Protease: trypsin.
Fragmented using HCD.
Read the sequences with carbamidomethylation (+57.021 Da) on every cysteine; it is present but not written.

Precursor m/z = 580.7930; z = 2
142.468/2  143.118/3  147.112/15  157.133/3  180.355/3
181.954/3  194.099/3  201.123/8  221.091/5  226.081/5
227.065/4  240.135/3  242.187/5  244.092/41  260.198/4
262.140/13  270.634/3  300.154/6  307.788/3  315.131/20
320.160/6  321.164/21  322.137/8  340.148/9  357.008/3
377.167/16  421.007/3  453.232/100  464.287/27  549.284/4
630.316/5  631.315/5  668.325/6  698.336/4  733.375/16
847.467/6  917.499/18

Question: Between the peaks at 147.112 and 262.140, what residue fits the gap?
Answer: Delta = 115.028; match: aspartate (D) (residue mass 115.027).

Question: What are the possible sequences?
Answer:
1. DQAIDLKN(+0.98)DK - 99%

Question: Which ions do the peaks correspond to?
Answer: 147.112: y1; 226.081: b2-H2O; 227.065: b2-NH3; 244.092: b2; 262.140: y2; 300.154: internal-AID; 315.131: b3; 377.167: y3; 733.375: y6; 917.499: y8